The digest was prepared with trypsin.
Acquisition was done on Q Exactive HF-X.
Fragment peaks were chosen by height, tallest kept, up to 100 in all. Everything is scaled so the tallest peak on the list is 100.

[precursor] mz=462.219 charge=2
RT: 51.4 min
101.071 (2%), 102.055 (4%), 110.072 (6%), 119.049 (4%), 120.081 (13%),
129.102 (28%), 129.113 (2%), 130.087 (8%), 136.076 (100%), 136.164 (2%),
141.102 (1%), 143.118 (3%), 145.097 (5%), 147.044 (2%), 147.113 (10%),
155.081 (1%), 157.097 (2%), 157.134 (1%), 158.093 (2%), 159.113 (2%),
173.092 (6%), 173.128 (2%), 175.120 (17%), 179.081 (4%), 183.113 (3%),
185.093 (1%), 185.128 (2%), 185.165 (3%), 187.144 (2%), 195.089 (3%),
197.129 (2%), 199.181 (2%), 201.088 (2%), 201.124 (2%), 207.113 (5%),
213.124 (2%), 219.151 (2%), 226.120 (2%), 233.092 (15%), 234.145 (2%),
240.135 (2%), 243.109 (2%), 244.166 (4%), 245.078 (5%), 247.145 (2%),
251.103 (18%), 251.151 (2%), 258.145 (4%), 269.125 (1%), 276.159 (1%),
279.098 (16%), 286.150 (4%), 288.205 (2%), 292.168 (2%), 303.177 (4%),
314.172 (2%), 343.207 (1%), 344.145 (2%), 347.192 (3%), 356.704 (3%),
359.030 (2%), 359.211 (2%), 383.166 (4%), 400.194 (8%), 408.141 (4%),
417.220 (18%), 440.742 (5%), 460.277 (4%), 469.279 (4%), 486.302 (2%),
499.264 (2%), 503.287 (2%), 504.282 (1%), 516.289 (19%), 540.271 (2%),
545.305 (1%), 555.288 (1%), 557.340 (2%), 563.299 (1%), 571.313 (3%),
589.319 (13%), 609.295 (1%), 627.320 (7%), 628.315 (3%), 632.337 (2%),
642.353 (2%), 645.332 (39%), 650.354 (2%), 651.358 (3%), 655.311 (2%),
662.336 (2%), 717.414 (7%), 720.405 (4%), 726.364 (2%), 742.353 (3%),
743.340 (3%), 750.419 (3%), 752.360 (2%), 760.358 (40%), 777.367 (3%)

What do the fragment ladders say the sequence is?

The precursor has m/z 462.219 and charge 2+, which gives a neutral mass of 922.423 Da.

From the C-terminus, the y series, with water plus one proton (19.018) as its origin:
y1 175.120: +156.102 = R
y2 303.177: +128.057 = Q
y3 417.220: +114.043 = N
y4 516.289: +99.069 = V
y5 645.332: +129.043 = E
y6 760.358: +115.026 = D
Subtracting the last y ion from MH+: 163.07 = Y

b series (read from the N-terminus; start 1.007, a proton):
b2 279.098: +278.091 = a mass that would fit D + Y, or F + M, or M + M(+15.99)
b3 408.141: +129.043 = E

Assigned peptide YDEVNQR, theoretical mass 922.414 Da.

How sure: fairly confident, 90%
Peak labels: 101.071 -> Imm-Q, 102.055 -> Imm-E, 129.113 -> Imm-R, 136.076 -> Imm-Y, 158.093 -> y1-17, 175.120 -> y1, 243.109 -> int. NQ, 245.078 -> int. DE, 251.103 -> a2, 279.098 -> b2, 286.150 -> y2-17, 303.177 -> y2, 344.145 -> int. DEV, 400.194 -> y3-17, 408.141 -> b3, 417.220 -> y3, 499.264 -> y4-17, 516.289 -> y4, 627.320 -> y5-18, 645.332 -> y5, 742.353 -> y6-18, 760.358 -> y6